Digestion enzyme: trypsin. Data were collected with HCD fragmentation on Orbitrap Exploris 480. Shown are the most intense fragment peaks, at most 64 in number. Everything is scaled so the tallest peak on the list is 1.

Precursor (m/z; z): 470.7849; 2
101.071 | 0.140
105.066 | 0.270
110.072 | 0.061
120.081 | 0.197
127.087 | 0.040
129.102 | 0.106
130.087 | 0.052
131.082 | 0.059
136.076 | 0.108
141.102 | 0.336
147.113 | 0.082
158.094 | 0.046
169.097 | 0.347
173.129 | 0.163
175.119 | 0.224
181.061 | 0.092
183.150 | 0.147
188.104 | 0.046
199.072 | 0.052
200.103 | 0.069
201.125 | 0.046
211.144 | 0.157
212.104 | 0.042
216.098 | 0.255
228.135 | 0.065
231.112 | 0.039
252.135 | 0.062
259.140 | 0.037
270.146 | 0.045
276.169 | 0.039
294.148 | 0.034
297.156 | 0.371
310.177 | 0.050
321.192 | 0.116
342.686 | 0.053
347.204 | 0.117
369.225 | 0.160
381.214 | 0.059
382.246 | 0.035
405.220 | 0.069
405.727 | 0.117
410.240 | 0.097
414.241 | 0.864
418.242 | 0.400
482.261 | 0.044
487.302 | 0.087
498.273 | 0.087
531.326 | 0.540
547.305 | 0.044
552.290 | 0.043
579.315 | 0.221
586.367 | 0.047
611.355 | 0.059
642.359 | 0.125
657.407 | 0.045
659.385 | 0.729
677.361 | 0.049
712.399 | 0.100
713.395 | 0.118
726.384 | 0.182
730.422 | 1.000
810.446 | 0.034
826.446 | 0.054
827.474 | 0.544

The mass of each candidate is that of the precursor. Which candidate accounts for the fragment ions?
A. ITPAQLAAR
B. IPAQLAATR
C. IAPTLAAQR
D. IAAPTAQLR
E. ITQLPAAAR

The answer is IPAQLAATR, option B. Matched b and y ions stand at 3 for A, 11 for B, 4 for C, 4 for D and 3 for E.

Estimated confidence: near certain
Peak assignments: y1 (175.119); y2 (276.169); y3 (347.204); y4 (418.242); y5 (531.326); y6 (659.385); y7 (730.422); y8 (827.474); y8 2+ (414.241); b2 (211.144); b4 (410.240); y1-NH3 (158.094); y2-NH3 (259.140); y6-NH3 (642.359); y6-H2O 2+ (321.192); y7-NH3 (713.395); y8-NH3 (810.446); y8-NH3 2+ (405.727); a2 (183.150); a4 (382.246); int(PA-CO) (141.102); int(PA) (169.097); int(AQ) (200.103); int(PAQ) (297.156); immonium Q (101.071)